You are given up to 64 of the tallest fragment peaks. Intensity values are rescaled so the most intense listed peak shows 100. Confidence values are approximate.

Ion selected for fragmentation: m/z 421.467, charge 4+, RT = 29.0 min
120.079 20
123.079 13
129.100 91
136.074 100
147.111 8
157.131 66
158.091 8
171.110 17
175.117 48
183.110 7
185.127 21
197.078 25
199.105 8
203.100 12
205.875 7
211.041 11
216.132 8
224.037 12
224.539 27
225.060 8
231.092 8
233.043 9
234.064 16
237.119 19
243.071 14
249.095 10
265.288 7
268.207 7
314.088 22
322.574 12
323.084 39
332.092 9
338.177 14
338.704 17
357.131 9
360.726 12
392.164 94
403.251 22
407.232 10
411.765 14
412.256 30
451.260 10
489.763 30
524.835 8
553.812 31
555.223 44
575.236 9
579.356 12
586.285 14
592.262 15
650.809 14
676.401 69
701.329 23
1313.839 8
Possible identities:
1. ALPTENDEHPKIYR - 99%
Modified residues: none; Calculated mass: 1681.8424 Da; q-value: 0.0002; Observed mass: 1681.839 Da
Interpreted peaks: imm. Y (136.074); a2 (157.131); y1-NH3 (158.091); y1 (175.117); b2 (185.127); y2 (338.177); y5++ (338.704); y6++ (407.232); y3 (451.260); y4 (579.356); y9++ (586.285); y10++ (650.809); y5 (676.401); y11++ (701.329)

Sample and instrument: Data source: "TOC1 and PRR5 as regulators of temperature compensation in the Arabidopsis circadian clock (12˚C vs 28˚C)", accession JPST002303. Sample organism: Arabidopsis thaliana. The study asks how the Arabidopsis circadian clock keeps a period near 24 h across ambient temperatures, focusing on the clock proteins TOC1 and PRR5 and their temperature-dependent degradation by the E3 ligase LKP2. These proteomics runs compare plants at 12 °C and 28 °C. Proteins were digested with trypsin. The spectra come from Orbitrap Exploris 480, and fragmentation was by HCD.